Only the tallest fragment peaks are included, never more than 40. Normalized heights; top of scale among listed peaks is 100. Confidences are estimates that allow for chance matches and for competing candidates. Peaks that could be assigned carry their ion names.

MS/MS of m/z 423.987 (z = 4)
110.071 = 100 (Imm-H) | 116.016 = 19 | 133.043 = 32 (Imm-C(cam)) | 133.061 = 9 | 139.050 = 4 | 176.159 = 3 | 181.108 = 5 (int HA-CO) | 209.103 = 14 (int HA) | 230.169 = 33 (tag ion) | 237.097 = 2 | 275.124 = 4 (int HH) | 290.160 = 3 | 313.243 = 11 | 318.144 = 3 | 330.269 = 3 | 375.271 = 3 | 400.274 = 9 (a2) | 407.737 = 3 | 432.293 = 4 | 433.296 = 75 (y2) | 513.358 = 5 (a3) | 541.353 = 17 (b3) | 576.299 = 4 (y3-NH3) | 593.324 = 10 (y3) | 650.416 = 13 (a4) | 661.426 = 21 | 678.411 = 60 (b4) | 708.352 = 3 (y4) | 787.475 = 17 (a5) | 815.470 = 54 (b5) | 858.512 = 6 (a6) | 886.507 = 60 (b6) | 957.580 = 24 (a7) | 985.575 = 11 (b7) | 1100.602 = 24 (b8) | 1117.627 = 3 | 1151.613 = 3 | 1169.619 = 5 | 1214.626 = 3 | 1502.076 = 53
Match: [+229.1629]-TPLHHAVDC[+57.0215]GK[+229.1629]
Estimated probability: 0.99
Calculated mass: 1691.9183 Da
Intensity explained: 79%
Bonds covered: 7 of 10
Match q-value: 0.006
Precursor neutral mass: 1691.919 Da

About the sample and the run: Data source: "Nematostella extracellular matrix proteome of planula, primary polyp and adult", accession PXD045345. Species: Nematostella vectensis. The sample: material: decellularized mesoglea (extracellular matrix). Cleaved with trypsin. The measurements were made on Q Exactive.